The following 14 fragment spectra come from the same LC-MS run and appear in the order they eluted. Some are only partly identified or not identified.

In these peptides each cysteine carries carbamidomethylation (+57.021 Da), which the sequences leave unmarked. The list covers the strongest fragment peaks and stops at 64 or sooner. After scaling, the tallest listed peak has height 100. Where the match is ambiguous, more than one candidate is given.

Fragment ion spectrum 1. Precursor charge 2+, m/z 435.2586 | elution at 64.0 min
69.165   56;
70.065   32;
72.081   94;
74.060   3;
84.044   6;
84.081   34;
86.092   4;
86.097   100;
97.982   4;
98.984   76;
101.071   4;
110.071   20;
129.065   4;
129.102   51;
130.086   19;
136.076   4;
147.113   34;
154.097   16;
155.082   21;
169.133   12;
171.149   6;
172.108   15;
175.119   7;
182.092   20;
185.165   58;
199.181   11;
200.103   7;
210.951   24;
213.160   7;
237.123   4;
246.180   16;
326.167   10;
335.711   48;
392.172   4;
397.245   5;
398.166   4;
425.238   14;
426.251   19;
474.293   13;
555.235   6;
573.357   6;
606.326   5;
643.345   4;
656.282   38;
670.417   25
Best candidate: QAPVEVVK [0.90]
Peak annotations: [(147.113, "y1"), (246.180, "y2"), (474.293, "y4"), (573.357, "y5"), (670.417, "y6"), (335.711, "y6++"), (200.103, "b2"), (129.102, "y1-H2O"), (130.086, "y1-NH3"), (182.092, "b2-H2O"), (606.326, "b6-H2O"), (101.071, "a1"), (172.108, "a2"), (426.251, "prec-H2O++"), (425.238, "internal PVEV"), (70.065, "P immonium"), (72.081, "V immonium"), (84.044, "E-H2O immonium"), (84.081, "K-NH3 immonium")]

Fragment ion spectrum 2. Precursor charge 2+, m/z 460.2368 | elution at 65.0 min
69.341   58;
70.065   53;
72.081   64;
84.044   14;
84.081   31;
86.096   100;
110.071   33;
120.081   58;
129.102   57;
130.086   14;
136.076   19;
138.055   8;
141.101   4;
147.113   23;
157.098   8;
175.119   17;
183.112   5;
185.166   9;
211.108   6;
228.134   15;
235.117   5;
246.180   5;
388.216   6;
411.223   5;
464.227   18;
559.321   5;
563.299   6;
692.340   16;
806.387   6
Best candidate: LNEVMSAR [0.95]
Peak annotations: [(175.119, "y1"), (464.227, "y4"), (563.299, "y5"), (692.340, "y6"), (806.387, "y7"), (228.134, "b2"), (211.108, "b2-NH3"), (72.081, "V immonium"), (84.044, "E-H2O immonium"), (86.096, "L/I immonium")]

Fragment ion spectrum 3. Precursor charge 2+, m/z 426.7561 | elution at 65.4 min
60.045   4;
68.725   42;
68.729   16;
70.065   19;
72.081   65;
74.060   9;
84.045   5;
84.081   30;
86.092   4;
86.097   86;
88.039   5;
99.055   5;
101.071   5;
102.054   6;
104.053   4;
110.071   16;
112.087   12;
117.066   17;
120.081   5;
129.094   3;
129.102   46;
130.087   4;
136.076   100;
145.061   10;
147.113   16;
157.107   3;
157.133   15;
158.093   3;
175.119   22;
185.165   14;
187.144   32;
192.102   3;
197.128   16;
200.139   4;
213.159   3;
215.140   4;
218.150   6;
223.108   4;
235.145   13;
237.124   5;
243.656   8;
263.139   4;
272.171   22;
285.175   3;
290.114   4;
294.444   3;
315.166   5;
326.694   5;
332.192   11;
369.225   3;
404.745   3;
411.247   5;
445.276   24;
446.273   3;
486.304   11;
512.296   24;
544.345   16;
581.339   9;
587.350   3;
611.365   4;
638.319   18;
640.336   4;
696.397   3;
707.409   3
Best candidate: no confident match

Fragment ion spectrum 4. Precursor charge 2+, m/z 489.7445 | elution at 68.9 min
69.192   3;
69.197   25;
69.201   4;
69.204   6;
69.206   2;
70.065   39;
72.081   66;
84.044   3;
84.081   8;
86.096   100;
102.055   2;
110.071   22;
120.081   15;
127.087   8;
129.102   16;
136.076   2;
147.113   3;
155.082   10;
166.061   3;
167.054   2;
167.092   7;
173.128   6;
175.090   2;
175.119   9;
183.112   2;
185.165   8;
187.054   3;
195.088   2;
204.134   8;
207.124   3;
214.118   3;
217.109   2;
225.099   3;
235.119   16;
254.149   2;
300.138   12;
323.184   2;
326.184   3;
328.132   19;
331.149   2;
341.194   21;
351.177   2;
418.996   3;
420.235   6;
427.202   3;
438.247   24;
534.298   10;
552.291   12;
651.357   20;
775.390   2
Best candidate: not identified

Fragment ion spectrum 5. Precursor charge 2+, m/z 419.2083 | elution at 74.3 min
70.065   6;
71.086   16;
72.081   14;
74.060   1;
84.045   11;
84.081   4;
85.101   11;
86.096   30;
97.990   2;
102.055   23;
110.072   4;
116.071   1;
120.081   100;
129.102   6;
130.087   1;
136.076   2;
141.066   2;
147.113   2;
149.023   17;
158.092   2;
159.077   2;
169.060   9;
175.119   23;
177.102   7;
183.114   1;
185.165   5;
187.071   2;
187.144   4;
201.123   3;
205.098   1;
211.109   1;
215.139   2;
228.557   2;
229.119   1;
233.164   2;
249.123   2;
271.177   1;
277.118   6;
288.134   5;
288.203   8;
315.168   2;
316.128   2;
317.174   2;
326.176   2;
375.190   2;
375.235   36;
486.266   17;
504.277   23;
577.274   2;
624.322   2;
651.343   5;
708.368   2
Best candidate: EGFESIR [0.95]
Peak annotations: [(175.119, "y1"), (288.203, "y2"), (375.235, "y3"), (504.277, "y4"), (651.343, "y5"), (326.176, "y5++"), (708.368, "y6"), (187.071, "b2"), (158.092, "y1-NH3"), (271.177, "y2-NH3"), (486.266, "y4-H2O"), (317.174, "y5-H2O++"), (169.060, "b2-H2O"), (316.128, "b3-H2O"), (102.055, "a1"), (159.077, "a2"), (177.102, "internal GF-CO"), (183.114, "internal SI-H2O"), (201.123, "internal SI"), (205.098, "internal GF"), (249.123, "internal FE-CO"), (277.118, "internal FE"), (84.045, "E-H2O immonium"), (86.096, "L/I immonium"), (120.081, "F immonium")]

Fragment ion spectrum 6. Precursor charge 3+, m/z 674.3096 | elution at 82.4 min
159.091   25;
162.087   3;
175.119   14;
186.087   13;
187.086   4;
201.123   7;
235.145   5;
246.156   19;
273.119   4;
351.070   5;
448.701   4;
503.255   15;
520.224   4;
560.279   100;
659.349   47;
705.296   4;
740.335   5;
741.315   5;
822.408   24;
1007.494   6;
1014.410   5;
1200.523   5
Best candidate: unidentified

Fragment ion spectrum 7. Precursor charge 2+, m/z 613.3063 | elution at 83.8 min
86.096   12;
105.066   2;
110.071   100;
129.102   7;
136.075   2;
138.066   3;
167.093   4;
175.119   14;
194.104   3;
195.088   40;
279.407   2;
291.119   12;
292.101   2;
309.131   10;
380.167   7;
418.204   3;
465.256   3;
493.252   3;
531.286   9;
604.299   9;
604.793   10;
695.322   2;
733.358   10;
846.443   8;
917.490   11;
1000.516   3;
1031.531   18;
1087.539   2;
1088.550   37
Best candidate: no confident match

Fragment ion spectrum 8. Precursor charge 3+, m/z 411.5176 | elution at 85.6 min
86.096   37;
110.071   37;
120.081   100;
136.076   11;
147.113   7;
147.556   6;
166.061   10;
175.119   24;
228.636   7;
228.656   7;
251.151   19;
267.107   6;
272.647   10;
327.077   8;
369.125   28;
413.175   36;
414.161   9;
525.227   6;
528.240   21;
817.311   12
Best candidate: no confident match

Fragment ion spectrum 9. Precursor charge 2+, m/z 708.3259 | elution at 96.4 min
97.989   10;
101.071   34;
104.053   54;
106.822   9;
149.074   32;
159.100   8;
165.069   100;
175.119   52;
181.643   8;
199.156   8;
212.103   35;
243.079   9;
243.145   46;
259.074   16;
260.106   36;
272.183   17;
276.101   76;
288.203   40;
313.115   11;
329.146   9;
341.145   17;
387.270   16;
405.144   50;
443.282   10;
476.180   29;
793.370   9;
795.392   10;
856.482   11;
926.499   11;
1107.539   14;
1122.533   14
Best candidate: unassigned

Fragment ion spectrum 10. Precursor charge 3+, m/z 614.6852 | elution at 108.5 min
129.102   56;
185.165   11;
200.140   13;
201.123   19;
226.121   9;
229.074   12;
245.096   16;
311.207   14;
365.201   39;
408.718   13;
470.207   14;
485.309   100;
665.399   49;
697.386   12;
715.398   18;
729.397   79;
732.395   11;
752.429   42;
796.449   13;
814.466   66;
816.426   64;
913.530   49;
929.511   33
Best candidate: AKVDLSTVVLSPM[Oxidation]PGAIK [0.90]
Peak annotations: [(485.309, "y5"), (729.397, "y7"), (365.201, "y7++"), (816.426, "y8"), (408.718, "y8++"), (929.511, "y9"), (200.140, "b2"), (715.398, "b7"), (814.466, "b8"), (913.530, "b9"), (129.102, "y1-H2O"), (665.399, "y7-CH4SO"), (752.429, "y8-CH4SO"), (697.386, "b7-H2O"), (796.449, "b8-H2O"), (201.123, "internal LS"), (226.121, "internal PGA"), (245.096, "internal PM[Oxidation]"), (470.207, "internal PM[Oxidation]PGA")]

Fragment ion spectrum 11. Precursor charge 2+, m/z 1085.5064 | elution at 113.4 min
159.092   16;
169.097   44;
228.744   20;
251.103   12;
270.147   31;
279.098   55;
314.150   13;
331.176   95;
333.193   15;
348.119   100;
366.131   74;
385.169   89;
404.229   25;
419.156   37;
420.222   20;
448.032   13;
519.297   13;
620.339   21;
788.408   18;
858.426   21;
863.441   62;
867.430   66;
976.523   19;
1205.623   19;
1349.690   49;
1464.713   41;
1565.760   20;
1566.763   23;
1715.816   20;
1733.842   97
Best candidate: unidentified

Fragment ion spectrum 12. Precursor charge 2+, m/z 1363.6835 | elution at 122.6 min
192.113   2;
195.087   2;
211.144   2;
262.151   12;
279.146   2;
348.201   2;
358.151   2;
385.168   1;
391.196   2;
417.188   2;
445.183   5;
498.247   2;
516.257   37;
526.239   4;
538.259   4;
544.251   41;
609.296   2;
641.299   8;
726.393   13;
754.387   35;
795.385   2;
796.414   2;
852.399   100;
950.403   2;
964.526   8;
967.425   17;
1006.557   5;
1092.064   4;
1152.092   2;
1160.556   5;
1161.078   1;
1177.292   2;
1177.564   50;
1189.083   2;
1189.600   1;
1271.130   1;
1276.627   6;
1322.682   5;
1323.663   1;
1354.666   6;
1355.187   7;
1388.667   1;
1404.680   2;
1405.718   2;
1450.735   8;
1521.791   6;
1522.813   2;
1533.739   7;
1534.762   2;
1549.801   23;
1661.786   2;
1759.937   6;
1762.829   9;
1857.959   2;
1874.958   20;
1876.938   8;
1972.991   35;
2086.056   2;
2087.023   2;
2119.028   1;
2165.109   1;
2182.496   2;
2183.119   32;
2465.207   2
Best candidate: unknown

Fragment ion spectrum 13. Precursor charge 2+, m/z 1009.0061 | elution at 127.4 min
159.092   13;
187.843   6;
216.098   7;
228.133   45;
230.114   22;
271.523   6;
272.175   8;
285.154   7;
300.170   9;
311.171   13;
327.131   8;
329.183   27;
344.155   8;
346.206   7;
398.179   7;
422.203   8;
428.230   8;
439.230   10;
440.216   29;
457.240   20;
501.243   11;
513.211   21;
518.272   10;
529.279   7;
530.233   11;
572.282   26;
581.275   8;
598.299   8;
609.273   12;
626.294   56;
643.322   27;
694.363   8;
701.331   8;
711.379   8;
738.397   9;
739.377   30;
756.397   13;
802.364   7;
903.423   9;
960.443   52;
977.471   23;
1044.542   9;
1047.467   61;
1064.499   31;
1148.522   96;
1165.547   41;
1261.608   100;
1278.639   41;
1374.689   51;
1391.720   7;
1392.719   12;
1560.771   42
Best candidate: none found

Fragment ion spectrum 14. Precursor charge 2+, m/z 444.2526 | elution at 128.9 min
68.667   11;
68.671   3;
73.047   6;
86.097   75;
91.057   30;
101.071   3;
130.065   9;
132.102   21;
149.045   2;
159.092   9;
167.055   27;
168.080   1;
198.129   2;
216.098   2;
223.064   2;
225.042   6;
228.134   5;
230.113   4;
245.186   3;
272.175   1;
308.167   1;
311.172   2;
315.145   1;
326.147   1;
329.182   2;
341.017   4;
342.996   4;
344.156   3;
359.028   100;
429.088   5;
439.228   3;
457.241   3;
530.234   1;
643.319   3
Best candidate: no reliable match

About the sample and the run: Taxonomy: Caenorhabditis elegans. The study asks how C. elegans encodes a learned salt concentration, and seeks neuronal targets of the kinase PKC-1. Neuron-specific proteins were biotinylated by pan-neuronal TurboID and enriched with streptavidin. Total and phosphopeptide profiles were then compared between pkc-1 loss-of-function mutants and worms expressing gain-of-function pkc-1 pan-neuronally, in triplicate. Digestion was done with trypsin. Note that the data were acquired on Q Exactive HF with HCD fragmentation.